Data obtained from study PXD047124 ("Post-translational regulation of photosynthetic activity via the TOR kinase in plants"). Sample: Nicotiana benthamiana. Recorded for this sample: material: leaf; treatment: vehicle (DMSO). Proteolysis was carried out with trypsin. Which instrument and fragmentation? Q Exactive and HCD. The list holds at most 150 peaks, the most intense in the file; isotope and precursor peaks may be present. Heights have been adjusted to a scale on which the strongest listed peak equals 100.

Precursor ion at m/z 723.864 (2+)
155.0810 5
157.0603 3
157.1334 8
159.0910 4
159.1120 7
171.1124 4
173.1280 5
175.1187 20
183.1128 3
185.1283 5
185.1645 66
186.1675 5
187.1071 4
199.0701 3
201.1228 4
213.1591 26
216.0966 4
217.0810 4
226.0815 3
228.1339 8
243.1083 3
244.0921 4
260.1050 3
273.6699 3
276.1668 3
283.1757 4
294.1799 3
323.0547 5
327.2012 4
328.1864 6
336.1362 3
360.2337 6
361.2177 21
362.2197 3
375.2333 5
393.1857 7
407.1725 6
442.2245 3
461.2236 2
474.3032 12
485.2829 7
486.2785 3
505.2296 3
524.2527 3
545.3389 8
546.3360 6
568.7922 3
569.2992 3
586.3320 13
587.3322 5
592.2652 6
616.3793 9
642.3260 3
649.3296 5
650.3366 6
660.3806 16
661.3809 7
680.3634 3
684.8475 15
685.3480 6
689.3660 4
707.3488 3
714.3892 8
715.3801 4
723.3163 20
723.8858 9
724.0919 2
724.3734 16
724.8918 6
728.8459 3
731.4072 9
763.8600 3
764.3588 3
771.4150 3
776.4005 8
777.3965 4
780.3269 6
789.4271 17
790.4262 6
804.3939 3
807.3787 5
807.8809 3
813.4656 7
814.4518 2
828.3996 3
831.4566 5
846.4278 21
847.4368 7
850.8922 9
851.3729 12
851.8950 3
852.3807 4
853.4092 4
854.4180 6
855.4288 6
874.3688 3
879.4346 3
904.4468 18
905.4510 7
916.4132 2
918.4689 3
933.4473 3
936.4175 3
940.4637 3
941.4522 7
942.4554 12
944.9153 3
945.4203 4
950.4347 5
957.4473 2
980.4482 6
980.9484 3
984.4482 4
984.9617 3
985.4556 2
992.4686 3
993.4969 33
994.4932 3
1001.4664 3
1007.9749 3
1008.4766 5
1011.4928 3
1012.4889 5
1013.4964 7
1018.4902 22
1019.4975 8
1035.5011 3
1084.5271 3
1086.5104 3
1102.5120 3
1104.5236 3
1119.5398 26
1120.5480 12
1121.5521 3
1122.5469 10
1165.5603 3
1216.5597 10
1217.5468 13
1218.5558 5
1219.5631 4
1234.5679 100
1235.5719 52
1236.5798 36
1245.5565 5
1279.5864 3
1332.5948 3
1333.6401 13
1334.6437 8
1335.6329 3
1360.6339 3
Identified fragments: [(1234.5679, "y10"), (185.1645, "a2"), (1235.5719, "y10 M+1"), (1236.5798, "y10 M+2"), (213.1591, "b2"), (1119.5398, "y9"), (1018.4902, "y8"), (361.2177, "y3"), (175.1187, "y1"), (904.4468, "y7"), (789.4271, "y6"), (660.3806, "y5"), (1333.6401, "y11"), (1217.5468, "y10-NH3"), (474.3032, "y4"), (1120.5480, "y9 M+1"), (1216.5597, "y10-H2O"), (1019.4975, "y8 M+1"), (1334.6437, "y11 M+1"), (159.1120, "internal SV-CO"), (905.4510, "y7 M+1"), (661.3809, "y5 M+1"), (328.1864, "b3"), (790.4262, "y6 M+1"), (1218.5558, "y10-NH3 M+1"), (186.1675, "a2 M+1"), (173.1280, "internal IS-CO"), (1219.5631, "y10-NH3 M+2"), (201.1228, "internal IS"), (217.0810, "internal DT"), (187.1071, "internal SV"), (216.0966, "internal TN"), (159.0910, "Imm-W"), (1001.4664, "y8-NH3"), (1121.5521, "y9 M+2"), (771.4150, "y6-H2O"), (1102.5120, "y9-NH3"), (1086.5104, "b9"), (199.0701, "internal DT-H2O"), (183.1128, "internal IS-H2O"), (362.2197, "y3 M+1")]
Putative IDs:
* IVDTNDEWISVR: 99%
Elemental formula: C63H99N17O22
Monoisotopic mass: 1445.7151 Da
Intensity explained: 50%
Observed mass: 1445.713 Da